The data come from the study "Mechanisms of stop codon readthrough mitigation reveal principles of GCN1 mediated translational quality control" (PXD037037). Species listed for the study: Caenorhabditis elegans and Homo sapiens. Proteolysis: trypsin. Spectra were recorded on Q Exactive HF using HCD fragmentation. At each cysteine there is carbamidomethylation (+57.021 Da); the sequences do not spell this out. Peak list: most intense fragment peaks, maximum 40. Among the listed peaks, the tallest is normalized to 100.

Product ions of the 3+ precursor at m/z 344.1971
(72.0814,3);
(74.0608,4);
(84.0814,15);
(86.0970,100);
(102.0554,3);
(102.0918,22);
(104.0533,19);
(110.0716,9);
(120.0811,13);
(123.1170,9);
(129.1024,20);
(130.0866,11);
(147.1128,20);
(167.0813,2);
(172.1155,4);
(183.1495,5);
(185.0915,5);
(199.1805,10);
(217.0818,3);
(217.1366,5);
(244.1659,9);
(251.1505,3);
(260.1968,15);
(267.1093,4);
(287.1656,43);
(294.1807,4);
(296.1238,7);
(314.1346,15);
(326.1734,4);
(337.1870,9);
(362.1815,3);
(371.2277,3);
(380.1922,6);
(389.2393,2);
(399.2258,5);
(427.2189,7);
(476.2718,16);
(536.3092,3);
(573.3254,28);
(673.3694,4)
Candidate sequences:
- MLLHELFK: moderate
Neutral mass: 1029.569 Da
Fragment assignments: 86.0970 = L/I immonium, 147.1128 = y1, 129.1024 = y1-18, 104.0533 = M immonium, 84.0814 = K-17 immonium, 120.0811 = F immonium, 130.0866 = y1-17, 110.0716 = H immonium, 337.1870 = y5^2, 380.1922 = internal LHE, 217.1366 = a2, 267.1093 = internal HE, 294.1807 = y2, 74.0608 = y1^2, 673.3694 = y5, 102.0554 = E immonium, 251.1505 = internal LH, 362.1815 = internal LHE-18, 536.3092 = y4